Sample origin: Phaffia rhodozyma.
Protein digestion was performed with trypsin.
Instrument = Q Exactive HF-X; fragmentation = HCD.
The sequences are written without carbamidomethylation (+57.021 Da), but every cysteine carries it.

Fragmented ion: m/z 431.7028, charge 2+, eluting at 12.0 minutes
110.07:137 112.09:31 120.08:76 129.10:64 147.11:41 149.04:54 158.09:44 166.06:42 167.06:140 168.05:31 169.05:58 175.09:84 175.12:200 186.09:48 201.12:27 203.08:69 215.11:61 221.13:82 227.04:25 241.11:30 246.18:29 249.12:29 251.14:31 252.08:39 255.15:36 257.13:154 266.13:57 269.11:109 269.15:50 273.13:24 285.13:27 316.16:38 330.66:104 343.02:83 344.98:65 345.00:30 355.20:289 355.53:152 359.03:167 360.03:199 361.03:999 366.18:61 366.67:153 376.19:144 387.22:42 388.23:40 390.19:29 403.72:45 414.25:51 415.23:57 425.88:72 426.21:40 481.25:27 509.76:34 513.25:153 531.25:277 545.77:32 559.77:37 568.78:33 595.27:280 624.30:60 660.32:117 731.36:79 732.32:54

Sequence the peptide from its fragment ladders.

Precursor record: m/z 431.7028 | charge 2+ | neutral mass 861.391 Da.

The y series goes from the C-terminus, and its starting value is water plus a proton (19.018):
y1 175.12: +156.10 = R
y3 376.19: +201.07 = maybe N + S; order not shown
y4 513.25: +137.06 = H
y5 660.32: +147.07 = F
y6 731.36: +71.04 = A
End of the y ladder to MH+: 131.04 = M

Together the steps give MAFH[gap 201.07]R, with each open stretch written as its mass.

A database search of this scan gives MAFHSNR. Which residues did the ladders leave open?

Gap 201.07 -> SN (201.075)
Total: 861.392 Da calculated, 861.391 Da from the precursor.

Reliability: almost certain
Explained peaks: imm H 110.07, imm R-NH3 112.09, imm F 120.08, y1-NH3 158.09, a2 175.09, y1 175.12, b2 203.08, y4++ 257.13, y5++ 330.66, y6++ 366.18, y3 376.19, y4 513.25, y5 660.32, y6 731.36